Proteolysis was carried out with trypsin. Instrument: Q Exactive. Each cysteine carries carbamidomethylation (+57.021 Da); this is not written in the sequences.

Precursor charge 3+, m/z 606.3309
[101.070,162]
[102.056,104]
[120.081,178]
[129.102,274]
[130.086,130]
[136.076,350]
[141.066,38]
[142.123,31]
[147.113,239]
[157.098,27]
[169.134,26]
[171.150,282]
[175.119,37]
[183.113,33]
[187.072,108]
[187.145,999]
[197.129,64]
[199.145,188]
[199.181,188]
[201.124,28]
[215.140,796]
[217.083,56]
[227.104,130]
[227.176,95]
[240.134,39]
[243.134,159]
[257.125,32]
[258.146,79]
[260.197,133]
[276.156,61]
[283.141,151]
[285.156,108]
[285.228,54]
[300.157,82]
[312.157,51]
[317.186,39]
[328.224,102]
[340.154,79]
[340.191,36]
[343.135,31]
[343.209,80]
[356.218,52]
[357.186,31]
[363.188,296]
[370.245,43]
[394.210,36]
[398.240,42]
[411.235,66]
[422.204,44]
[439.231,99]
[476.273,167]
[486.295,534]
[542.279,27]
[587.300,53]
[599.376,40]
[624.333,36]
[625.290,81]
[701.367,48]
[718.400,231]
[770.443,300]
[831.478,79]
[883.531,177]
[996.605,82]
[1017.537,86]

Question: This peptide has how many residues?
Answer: 17 residues long.

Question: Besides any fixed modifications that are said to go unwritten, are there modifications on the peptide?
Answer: No modification to report.

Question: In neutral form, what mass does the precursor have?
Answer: Computed: 1815.971 Da. Method: (m/z − 1.00728) × 3.

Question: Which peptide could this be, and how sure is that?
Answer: VVYPGQGVGEIIEISEK
Conf.: 99%
Close rivals: none

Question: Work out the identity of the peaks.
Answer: Imm-Q 101.070; Imm-E 102.056; y1-H2O 129.102; y1-NH3 130.086; Imm-Y 136.076; y1 147.113; a2 171.150; b2 199.145; y2-H2O 258.146; y2 276.156; internal PGQ 283.141; internal QGV 285.156; internal GEI 300.157; internal EII 356.218; y3 363.188; internal PGQGV 439.231; y4 476.273; y5-H2O 587.300; b7 701.367; y6 718.400; y7 831.478
Further peaks fit a co-eluting peptide: TLILGNLPELK (2+), giving b2 215.140; y2 260.197; b3 328.224; y4 486.295; y5 599.376; y7 770.443; y8 883.531; y9 996.605